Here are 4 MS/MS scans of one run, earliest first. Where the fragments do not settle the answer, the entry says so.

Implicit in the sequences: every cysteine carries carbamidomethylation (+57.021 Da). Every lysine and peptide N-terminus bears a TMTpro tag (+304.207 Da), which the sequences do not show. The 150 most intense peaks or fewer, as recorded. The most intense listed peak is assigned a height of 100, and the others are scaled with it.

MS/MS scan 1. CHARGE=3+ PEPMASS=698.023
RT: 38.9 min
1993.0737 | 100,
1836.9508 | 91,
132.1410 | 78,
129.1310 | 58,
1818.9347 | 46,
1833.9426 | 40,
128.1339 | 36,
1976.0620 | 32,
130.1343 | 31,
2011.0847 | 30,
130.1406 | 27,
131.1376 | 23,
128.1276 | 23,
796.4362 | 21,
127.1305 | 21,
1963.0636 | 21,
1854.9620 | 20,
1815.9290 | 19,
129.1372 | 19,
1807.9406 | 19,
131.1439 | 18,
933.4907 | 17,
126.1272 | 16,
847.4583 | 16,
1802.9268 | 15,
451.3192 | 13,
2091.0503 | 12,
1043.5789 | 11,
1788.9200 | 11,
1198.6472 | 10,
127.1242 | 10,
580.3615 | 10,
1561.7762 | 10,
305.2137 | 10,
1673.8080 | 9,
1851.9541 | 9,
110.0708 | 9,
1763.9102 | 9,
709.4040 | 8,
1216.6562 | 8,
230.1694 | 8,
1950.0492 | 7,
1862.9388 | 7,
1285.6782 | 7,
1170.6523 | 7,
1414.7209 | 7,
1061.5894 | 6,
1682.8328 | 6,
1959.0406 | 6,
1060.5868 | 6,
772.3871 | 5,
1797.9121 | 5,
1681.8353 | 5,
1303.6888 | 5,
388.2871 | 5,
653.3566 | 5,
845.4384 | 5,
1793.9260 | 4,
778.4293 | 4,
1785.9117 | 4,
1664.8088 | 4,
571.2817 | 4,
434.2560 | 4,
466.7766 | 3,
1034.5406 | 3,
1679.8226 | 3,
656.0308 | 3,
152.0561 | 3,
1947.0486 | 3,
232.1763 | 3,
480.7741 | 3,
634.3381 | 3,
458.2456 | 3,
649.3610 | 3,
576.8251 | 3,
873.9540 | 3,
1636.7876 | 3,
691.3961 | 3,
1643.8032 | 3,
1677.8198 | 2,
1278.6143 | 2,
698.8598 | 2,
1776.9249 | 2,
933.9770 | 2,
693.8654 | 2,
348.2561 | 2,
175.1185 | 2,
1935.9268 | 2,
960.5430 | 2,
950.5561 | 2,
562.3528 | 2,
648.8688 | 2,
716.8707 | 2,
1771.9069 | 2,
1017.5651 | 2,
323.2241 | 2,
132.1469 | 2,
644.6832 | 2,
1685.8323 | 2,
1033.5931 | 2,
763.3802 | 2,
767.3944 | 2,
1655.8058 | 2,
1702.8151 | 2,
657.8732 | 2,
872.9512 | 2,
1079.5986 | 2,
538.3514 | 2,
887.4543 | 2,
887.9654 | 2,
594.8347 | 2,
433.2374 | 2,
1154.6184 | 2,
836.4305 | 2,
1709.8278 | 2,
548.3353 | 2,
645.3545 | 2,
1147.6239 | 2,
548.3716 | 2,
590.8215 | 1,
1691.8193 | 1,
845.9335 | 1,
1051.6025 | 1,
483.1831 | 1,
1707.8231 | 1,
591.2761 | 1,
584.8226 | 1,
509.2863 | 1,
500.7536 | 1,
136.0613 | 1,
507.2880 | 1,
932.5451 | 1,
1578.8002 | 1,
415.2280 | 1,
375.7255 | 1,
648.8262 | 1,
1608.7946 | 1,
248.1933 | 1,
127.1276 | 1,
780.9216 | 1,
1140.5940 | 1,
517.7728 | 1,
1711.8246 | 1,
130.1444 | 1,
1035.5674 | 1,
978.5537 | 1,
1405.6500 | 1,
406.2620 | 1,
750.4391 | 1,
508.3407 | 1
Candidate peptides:
1. ERTSS(+79.97)LTHSEEK (0.50)
2. ERT(+79.97)SSLTHSEEK (0.30)
3. ERTS(+79.97)SLTHSEEK (0.20)
Ions assigned, taking the likeliest candidate:
110.0708	immonium H
126.1272	tag reporter
127.1242	tag reporter
127.1276	tag reporter
127.1305	tag reporter
128.1276	tag reporter
128.1339	tag reporter
129.1310	tag reporter
129.1372	tag reporter
130.1343	tag reporter
130.1406	tag reporter
130.1444	tag reporter
131.1376	tag reporter
131.1439	tag reporter
132.1410	tag reporter
132.1469	tag reporter
305.2137	tag ion
406.2620	a(1)+
434.2560	b(1)+
451.3192	y(1)+
458.2456	y(5)-H2O++
480.7741	b(6)-H3PO4++
517.7728	y(6)++
562.3528	y(2)-H2O+
571.2817	b(7)-H2O++
580.3615	y(2)+
691.3961	y(3)-H2O+
709.4040	y(3)+
750.4391	a(4)+
772.3871	b(11)-H3PO4++
778.4293	b(4)+
780.9216	y(11)-H3PO4++
796.4362	y(4)+
847.4583	b(5)-H3PO4+
933.4907	y(5)+
960.5430	b(6)-H3PO4+
1034.5406	y(6)+
1061.5894	b(7)-H3PO4+
1147.6239	y(7)+
1198.6472	b(8)-H3PO4+
1216.6562	y(8)-H3PO4+
1278.6143	b(8)-H2O+
1285.6782	b(9)-H3PO4+
1303.6888	y(9)-H3PO4+
1414.7209	b(10)-H3PO4+

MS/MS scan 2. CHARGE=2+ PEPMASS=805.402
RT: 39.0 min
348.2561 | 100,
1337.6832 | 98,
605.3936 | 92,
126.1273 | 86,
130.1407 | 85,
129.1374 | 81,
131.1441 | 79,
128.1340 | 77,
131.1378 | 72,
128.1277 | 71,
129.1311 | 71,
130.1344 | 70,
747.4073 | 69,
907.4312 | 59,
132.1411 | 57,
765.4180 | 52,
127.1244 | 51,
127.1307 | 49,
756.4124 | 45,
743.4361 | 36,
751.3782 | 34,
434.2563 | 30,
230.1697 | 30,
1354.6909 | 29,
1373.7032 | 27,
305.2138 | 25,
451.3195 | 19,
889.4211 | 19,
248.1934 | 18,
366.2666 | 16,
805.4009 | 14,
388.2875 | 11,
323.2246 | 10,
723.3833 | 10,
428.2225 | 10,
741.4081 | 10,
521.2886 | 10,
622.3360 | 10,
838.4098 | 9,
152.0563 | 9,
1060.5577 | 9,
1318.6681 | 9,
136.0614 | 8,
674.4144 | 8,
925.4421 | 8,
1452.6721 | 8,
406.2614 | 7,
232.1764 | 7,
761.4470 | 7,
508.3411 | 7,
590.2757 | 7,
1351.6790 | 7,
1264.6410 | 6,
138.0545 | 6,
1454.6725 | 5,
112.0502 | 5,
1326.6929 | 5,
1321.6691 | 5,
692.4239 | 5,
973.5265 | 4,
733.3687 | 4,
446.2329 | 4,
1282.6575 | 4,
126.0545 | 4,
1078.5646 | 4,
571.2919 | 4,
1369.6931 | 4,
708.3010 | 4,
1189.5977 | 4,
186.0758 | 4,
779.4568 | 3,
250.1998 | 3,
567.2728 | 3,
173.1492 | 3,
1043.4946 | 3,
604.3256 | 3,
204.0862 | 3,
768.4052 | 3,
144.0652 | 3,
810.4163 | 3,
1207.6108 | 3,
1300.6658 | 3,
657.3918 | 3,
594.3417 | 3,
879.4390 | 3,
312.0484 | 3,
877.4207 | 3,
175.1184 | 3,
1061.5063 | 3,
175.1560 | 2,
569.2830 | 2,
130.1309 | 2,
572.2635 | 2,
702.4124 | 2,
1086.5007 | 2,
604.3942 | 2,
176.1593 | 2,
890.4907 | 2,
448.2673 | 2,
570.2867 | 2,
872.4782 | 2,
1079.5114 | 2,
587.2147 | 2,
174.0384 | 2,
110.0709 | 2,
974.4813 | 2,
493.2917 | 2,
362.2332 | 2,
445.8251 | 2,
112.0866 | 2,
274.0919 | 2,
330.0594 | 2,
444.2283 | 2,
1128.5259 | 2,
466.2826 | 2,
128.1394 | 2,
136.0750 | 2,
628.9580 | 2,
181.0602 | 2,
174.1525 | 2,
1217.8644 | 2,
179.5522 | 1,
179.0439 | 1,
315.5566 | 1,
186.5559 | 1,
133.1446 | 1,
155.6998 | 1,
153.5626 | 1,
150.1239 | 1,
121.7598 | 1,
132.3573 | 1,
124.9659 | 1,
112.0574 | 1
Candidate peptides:
1. ESTESS(+79.97)PGK (0.90)
2. ESTES(+79.97)SPGK (0.10)
Modifications: phosphorylation on S6 | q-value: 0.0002
Ions assigned, taking the likeliest candidate:
126.1273	tag reporter
127.1244	tag reporter
127.1307	tag reporter
128.1277	tag reporter
128.1340	tag reporter
128.1394	tag reporter
129.1311	tag reporter
129.1374	tag reporter
130.1309	tag reporter
130.1344	tag reporter
130.1407	tag reporter
131.1378	tag reporter
131.1441	tag reporter
132.1411	tag reporter
133.1446	tag reporter
305.2138	tag ion
406.2614	a(1)+
434.2563	b(1)+
451.3195	y(1)+
493.2917	a(2)+
508.3411	y(2)+
521.2886	b(2)+
594.3417	a(3)+
604.3256	b(3)-H2O+
605.3936	y(3)+
622.3360	b(3)+
674.4144	y(4)-H3PO4+
723.3833	a(4)+
733.3687	b(4)-H2O+
751.3782	b(4)+
756.4124	precursor-H3PO4++
761.4470	y(5)-H3PO4+
805.4009	precursor++
810.4163	a(5)+
838.4098	b(5)+
890.4907	y(6)-H3PO4+
907.4312	b(6)-H3PO4+
1061.5063	b(8)-H3PO4+
1078.5646	y(8)-H3PO4+

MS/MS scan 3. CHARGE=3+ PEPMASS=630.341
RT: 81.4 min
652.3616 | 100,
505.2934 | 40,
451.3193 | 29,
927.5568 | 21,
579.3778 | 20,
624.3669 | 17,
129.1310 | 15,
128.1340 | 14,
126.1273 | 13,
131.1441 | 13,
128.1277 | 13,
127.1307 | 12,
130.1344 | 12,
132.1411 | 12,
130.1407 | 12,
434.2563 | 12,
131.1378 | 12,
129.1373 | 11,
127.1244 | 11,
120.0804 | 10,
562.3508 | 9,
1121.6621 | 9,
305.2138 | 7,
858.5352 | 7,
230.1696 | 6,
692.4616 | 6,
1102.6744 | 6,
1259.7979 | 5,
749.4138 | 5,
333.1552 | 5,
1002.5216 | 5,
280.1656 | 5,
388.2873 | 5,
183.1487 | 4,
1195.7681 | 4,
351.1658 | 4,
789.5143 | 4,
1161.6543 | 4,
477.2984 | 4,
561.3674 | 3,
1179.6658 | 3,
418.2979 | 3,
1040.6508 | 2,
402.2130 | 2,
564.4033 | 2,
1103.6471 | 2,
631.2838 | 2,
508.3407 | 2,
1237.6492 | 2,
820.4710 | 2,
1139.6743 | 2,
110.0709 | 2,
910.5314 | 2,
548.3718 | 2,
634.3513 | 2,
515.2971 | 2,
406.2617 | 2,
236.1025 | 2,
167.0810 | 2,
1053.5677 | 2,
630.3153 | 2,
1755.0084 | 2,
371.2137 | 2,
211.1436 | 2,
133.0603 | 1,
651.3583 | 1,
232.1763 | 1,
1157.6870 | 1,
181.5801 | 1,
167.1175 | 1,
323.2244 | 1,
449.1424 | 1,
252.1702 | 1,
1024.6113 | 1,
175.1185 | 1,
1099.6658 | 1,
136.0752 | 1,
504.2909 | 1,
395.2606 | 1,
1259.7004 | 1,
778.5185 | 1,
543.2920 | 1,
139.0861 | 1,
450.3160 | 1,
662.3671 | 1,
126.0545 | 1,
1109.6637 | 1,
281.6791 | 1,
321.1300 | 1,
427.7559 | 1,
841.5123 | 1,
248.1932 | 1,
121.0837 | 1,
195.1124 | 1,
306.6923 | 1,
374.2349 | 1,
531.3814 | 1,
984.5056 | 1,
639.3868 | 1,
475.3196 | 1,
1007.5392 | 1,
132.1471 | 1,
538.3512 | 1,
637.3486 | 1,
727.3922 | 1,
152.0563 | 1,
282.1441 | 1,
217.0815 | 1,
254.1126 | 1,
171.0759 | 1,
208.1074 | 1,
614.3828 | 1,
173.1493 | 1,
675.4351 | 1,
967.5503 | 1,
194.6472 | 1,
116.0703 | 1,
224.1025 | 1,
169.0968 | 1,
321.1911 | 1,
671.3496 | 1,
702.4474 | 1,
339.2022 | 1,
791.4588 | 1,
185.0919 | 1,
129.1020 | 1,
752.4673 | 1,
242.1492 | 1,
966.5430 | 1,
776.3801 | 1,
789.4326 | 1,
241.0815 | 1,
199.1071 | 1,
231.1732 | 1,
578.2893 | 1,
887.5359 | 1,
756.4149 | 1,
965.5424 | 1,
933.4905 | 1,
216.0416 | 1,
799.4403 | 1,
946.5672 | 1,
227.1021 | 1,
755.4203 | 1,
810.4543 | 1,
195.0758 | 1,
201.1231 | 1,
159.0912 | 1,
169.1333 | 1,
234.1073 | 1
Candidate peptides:
1. EAFPPSS(+79.97)PLQK (0.90)
2. EAFPPS(+79.97)SPLQK (0.10)
Modifications: phosphorylation on S7 | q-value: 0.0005
Ions assigned, taking the likeliest candidate:
120.0804	immonium F
121.0837	immonium F iso1
126.1273	tag reporter
127.1244	tag reporter
127.1307	tag reporter
128.1277	tag reporter
128.1340	tag reporter
129.1310	tag reporter
129.1373	tag reporter
130.1344	tag reporter
130.1407	tag reporter
131.1378	tag reporter
131.1441	tag reporter
132.1411	tag reporter
132.1471	tag reporter
167.0810	internal PS-H2O
167.1175	internal PP-CO
183.1487	internal PL-CO
185.0919	internal PS
195.1124	internal PP
211.1436	internal PL
242.1492	internal LQ
281.6791	y(2)-NH3++
282.1441	internal PPS
305.2138	tag ion
339.2022	internal PLQ
395.2606	y(4)++
406.2617	a(1)+
434.2563	b(1)+
449.1424	internal PPSS(+79.97)
451.3193	y(1)+
477.2984	a(2)+
505.2934	b(2)+
561.3674	y(2)-H2O+
562.3508	y(2)-NH3+
579.3778	y(2)+
624.3669	a(3)+
634.3513	b(3)-H2O+
652.3616	b(3)+
675.4351	y(3)-NH3+
692.4616	y(3)+
749.4138	b(4)+
789.5143	y(4)+
858.5352	y(5)-H3PO4+
933.4905	b(6)+
1002.5216	b(7)-H3PO4+
1139.6743	y(8)-H3PO4+
1237.6492	y(8)+

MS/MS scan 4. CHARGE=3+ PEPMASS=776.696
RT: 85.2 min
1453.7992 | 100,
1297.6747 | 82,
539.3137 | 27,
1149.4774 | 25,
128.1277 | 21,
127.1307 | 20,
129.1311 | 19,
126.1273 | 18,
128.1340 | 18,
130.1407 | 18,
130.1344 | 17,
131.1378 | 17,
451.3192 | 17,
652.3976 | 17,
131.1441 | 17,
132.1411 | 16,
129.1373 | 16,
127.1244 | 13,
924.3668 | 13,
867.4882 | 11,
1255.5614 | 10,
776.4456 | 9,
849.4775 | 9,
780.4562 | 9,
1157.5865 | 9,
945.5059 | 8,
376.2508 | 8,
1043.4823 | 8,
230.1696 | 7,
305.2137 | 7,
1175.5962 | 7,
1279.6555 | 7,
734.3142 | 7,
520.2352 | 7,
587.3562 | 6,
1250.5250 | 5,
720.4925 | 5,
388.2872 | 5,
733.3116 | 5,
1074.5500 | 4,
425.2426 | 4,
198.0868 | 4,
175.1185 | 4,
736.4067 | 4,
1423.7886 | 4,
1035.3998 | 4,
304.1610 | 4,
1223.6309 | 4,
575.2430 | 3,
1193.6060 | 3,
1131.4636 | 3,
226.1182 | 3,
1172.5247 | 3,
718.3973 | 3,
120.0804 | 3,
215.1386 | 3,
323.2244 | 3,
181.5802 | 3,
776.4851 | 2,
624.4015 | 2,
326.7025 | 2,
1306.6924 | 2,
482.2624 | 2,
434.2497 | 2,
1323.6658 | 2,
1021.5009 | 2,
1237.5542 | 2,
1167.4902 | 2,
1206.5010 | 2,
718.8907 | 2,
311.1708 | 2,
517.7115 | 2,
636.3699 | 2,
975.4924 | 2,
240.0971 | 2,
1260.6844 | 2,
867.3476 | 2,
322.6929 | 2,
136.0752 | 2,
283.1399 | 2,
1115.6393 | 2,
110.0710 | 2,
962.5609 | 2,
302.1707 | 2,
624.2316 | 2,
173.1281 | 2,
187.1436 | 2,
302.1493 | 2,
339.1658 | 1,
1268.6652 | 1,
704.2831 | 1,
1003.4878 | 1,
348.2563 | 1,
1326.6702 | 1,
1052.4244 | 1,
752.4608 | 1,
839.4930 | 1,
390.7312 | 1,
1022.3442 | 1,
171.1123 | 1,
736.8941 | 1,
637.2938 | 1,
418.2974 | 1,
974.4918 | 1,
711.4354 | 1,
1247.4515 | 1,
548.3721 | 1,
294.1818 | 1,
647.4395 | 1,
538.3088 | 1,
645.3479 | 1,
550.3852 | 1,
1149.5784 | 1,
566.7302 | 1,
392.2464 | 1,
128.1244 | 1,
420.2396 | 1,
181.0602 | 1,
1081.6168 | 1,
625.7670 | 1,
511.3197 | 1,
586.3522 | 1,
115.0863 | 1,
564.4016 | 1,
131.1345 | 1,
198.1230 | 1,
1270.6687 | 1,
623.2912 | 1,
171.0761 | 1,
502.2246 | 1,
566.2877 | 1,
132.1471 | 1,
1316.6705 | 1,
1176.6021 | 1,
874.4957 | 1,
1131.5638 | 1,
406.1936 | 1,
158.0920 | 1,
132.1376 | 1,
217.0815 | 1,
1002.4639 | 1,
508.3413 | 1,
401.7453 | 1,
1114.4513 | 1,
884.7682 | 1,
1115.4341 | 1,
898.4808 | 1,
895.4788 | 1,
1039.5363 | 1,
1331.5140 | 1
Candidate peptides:
1. AYLQSITPQGYS(+79.97)DSEER (0.98)
Modifications: phosphorylation on S12
Ions assigned:
126.1273	tag reporter
127.1244	tag reporter
127.1307	tag reporter
128.1244	tag reporter
128.1277	tag reporter
128.1340	tag reporter
129.1311	tag reporter
129.1373	tag reporter
130.1344	tag reporter
130.1407	tag reporter
131.1345	tag reporter
131.1378	tag reporter
131.1441	tag reporter
132.1376	tag reporter
132.1411	tag reporter
132.1471	tag reporter
136.0752	immonium Y
158.0920	y(1)-NH3+
175.1185	y(1)+
283.1399	internal PQG
302.1707	internal SIT
304.1610	y(2)+
305.2137	tag ion
348.2563	a(1)+
376.2508	b(1)+
502.2246	y(4)-H2O+
511.3197	a(2)+
520.2352	y(4)+
539.3137	b(2)+
575.2430	y(10)-H3PO4++
624.2316	y(10)++
624.4015	a(3)+
625.7670	y(11)-H3PO4++
652.3976	b(3)+
704.2831	y(6)-H3PO4+
752.4608	a(4)+
780.4562	b(4)+
839.4930	a(5)+
849.4775	b(5)-H2O+
867.3476	y(7)-H3PO4+
867.4882	b(5)+
924.3668	y(8)-H3PO4+
962.5609	b(6)-H2O+
1022.3442	y(8)+
1052.4244	y(9)-H3PO4+
1081.6168	b(7)+
1149.4774	y(10)-H3PO4+
1247.4515	y(10)+
1250.5250	y(11)-H3PO4+

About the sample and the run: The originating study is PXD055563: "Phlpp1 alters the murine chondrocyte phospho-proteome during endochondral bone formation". The specimen is from Mus musculus. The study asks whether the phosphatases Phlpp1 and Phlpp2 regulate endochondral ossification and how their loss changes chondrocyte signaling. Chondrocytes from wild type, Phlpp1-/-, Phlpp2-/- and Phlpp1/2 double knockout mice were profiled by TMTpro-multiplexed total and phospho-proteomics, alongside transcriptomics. Experimental condition: material: chondrocytes; extract: phosphopeptide enriched (Fe-NTA); fraction: 11. Proteins were subjected to digestion with trypsin. Acquisition was done on Orbitrap Fusion Lumos.